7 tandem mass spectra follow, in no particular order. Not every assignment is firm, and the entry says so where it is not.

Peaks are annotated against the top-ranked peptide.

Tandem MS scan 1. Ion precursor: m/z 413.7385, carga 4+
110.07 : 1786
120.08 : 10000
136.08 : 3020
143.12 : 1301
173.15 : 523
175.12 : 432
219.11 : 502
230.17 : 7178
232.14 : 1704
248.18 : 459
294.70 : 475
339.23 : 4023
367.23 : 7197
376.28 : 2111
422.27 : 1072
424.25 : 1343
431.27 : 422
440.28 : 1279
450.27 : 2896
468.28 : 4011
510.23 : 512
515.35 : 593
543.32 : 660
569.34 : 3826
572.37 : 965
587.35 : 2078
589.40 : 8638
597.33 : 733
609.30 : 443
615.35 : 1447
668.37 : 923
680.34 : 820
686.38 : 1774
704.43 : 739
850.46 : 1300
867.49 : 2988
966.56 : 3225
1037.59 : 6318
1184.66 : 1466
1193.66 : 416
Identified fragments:
ion	m/z
y1+ +K(+229.16)	376.28
y3+ +GR	589.40
y4+ +D	704.43
y5+ +Y	867.49
y6+ +V	966.56
y7+ +A	1037.59
y8+ +F	1184.66
b1+ +(+229.16)-H	367.23
b2+ +T	468.28
b3+ +F	615.35
b4+ +A	686.38
y2-NH3+	515.35
y3-NH3+	572.37
y5-NH3+	850.46
b2-H2O+	450.27
b3-H2O+	597.33
b4-H2O+	668.37
a1+	339.23
a2+	440.28
a3+	587.35
FA internal	219.11
imm H	110.07
imm F	120.08
imm Y	136.08
intact tag	230.17
Peptide: (+229.16)-HTFAVYDGRK(+229.16) [0.99]
Share of listed intensity explained: 84% | Bonds covered: 8 of 9 | Source protein: Small ribosomal subunit protein uS19 (rpsS, P66493) | Species: Staphylococcus aureus

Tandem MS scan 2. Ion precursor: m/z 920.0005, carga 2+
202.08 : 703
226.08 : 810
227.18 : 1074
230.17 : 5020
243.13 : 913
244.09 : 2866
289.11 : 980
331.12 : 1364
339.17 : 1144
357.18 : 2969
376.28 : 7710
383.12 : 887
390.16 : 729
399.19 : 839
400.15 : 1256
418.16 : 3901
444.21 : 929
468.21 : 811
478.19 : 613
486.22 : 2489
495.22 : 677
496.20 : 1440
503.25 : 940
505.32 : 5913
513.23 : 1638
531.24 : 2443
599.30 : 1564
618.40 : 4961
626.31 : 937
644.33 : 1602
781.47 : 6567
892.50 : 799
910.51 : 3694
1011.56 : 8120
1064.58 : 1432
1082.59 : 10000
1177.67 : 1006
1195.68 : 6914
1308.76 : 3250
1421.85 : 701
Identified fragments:
ion	m/z
y1+ +K(+229.16)	376.28
y2+ +E	505.32
y3+ +L	618.40
y4+ +Y	781.47
y5+ +E	910.51
y6+ +T	1011.56
y7+ +A	1082.59
y8+ +L	1195.68
y9+ +L	1308.76
y10+ +L	1421.85
b3+ +SSN	289.11
b4+ +E	418.16
b5+ +L	531.24
b6+ +L	644.33
y5-H2O+	892.50
y7-H2O+	1064.58
y8-H2O+	1177.67
b4-H2O+	400.15
b5-H2O+	513.23
b6-H2O+	626.31
a4+	390.16
a5+	503.25
SN internal	202.08
NE-H2O internal	226.08
LL internal	227.18
EL internal	243.13
NE internal	244.09
SNE internal	331.12
NEL-H2O internal	339.17
NEL internal	357.18
SNEL internal	444.21
intact tag	230.17
Peptide: SSNELLLATEYLEK(+229.16) [0.99]
Share of listed intensity explained: 91% | Bonds covered: 11 of 13

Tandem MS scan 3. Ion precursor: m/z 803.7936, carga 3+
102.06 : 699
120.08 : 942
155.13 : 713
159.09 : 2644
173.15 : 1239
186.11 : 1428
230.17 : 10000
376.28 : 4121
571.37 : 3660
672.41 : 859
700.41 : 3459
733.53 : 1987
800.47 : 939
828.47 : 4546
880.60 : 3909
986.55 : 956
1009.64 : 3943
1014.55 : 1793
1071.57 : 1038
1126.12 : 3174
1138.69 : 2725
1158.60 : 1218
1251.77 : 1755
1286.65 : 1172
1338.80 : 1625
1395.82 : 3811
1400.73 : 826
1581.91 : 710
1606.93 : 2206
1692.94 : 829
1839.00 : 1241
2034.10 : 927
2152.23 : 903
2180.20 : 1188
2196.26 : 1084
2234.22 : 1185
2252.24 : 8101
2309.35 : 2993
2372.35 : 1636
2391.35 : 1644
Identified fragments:
ion	m/z
y1+ +K(+229.16)	376.28
y2+ +K(+229.16)	733.53
y3+ +F	880.60
y4+ +E	1009.64
y5+ +E	1138.69
y6+ +L	1251.77
y7+ +S	1338.80
y8+ +G	1395.82
y9+ +W	1581.91
y11+ +EQ	1839.00
b2+ +(+229.16)-IK(+100.02)	571.37
b3+ +E	700.41
b4+ +Q	828.47
b5+ +W	1014.55
b6+ +G	1071.57
b7+ +S	1158.60
b9+ +LE	1400.73
b12+ +EFK(+229.16)	2034.10
y10-NH3+	1692.94
a3+	672.41
a4+	800.47
a5+	986.55
imm E	102.06
imm F	120.08
imm W	159.09
intact tag	230.17
Peptide: (+229.16)-IK(+100.02)EQWGSLEEFK(+229.16)K(+229.16) [0.90]
Share of listed intensity explained: 68% | Bonds covered: 11 of 12 | Source protein: Superoxide dismutase [Mn/Fe] 1 (sodA, P0A0J1) | Species: Staphylococcus aureus

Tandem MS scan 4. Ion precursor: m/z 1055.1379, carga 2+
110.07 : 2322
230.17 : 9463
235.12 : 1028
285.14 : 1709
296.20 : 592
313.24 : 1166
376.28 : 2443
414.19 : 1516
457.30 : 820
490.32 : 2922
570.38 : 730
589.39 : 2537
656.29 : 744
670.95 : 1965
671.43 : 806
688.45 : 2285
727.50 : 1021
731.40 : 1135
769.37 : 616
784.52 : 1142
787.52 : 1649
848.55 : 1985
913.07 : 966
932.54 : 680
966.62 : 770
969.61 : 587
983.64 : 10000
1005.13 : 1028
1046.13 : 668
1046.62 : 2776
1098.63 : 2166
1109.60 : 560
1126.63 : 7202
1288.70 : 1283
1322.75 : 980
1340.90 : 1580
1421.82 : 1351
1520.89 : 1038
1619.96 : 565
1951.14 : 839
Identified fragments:
ion	m/z
y1+ +K(+229.16)	376.28
y2+ +N	490.32
y3+ +V	589.39
y4+ +V	688.45
y5+ +V	787.52
y7+ +PV	983.64
b7+	1126.63
b9+ +PV	1322.75
b10+ +V	1421.82
b11+ +V	1520.89
b12+ +V	1619.96
y4-NH3+	671.43
y7-NH3+	966.62
b7-NH3+	1109.60
a7+	1098.63
parent-H2O++	1046.13
parent-NH3++	1046.62
PVV internal	296.20
intact tag	230.17
Peptide: (+229.16)-ALEQNLK(+100.02)PVVVVNK(+229.16) [0.35] or other [0.65]

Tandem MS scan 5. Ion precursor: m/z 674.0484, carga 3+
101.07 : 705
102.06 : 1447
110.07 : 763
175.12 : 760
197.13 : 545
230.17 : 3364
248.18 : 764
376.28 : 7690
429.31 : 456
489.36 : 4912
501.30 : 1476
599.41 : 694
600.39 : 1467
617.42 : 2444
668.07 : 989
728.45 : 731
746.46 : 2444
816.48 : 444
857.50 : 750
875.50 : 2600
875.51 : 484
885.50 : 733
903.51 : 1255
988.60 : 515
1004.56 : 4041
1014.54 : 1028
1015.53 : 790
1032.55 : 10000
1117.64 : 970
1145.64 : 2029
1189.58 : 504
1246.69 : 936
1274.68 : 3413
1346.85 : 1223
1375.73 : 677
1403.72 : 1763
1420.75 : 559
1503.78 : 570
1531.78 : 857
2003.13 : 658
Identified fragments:
ion	m/z
y1+ +K(+229.16)	376.28
y2+ +I	489.36
y3+ +Q	617.42
y4+ +E	746.46
y5+ +E	875.50
y6+ +I	988.60
b2+ +(+229.16)-RD	501.30
b5+ +LTT	816.48
b6+ +S	903.51
b7+ +E	1032.55
b8+ +I	1145.64
b9+ +E	1274.68
b10+ +E	1403.72
b11+ +Q	1531.78
y3-H2O+	599.41
y3-NH3+	600.39
y4-H2O+	728.45
y5-H2O+	857.50
b6-H2O+	885.50
b7-H2O+	1014.54
b7-NH3+	1015.53
a6+	875.51
a7+	1004.56
a8+	1117.64
a9+	1246.69
a10+	1375.73
a11+	1503.78
imm Q	101.07
imm E	102.06
intact tag	230.17
Peptide: (+229.16)-RDLTTSEIEEQIK(+229.16) [0.99]
Share of listed intensity explained: 89% | Bonds covered: 9 of 12 | Source protein: Large ribosomal subunit protein uL29 (rpmC, P66172) | Species: Staphylococcus aureus

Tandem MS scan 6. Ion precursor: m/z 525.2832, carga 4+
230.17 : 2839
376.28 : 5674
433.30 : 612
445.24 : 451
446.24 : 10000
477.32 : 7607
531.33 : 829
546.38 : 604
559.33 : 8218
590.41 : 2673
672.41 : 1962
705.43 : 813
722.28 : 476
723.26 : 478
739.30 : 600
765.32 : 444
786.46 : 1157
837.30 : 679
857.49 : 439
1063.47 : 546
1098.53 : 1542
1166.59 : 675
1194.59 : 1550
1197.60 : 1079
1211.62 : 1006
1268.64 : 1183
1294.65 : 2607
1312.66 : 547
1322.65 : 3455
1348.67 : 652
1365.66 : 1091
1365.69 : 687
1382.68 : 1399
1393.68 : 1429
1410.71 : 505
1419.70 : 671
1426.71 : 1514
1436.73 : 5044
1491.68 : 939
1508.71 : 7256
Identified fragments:
ion	m/z
y1+ +K(+229.16)	376.28
y2+ +T	477.32
y3+ +L	590.41
y4+ +D	705.43
y10+	1312.66
y11+ +N	1426.71
b2+ +(+229.16)-TD	446.24
b3+ +L	559.33
b4+ +I	672.41
b5+ +N	786.46
b6+ +A	857.49
b9+ +VAE(+37.95)	1194.59
b10+ +Q	1322.65
b11+ +A	1393.68
b12+ +D	1508.71
y10-H2O+	1294.65
b12-NH3+	1491.68
a3+	531.33
a9+	1166.59
a11+	1365.69
intact tag	230.17
Peptide: (+229.16)-TDLINAVAEQADLTK(+229.16) plus a calcium ion in place of two protons (+37.947 Da), site not determined [0.90]
Source protein: DNA-binding protein HU (hup, Q99U17) | Species: Staphylococcus aureus

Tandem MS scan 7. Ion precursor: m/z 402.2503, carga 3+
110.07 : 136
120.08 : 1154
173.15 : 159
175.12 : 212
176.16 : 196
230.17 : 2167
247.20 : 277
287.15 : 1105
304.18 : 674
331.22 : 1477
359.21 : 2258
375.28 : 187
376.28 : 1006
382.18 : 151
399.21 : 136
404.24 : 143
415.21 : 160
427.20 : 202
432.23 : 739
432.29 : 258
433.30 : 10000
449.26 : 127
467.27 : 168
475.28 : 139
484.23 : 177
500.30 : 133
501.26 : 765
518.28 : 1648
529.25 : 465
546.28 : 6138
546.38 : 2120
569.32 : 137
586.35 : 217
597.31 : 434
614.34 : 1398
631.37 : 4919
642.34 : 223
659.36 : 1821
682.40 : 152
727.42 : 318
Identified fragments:
ion	m/z
y1+ +K(+229.16)	376.28
y2+ +G	433.30
y3+ +L	546.38
b2+ +FR	304.18
b3+ +Q	432.23
b4+ +N	546.28
b5+ +L	659.36
b2-NH3+	287.15
b3-NH3+	415.21
b4-NH3+	529.25
b5-NH3+	642.34
a3+	404.24
a4+	518.28
a5+	631.37
RQN internal	399.21
imm F	120.08
intact tag	230.17
Peptide: FRQNLLGK(+229.16) [0.99]
Share of listed intensity explained: 78% | Bonds covered: 6 of 7

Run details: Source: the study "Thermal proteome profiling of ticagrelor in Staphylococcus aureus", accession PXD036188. organism=Staphylococcus aureus. Protease for the digest: trypsin. The instrument was Q Exactive.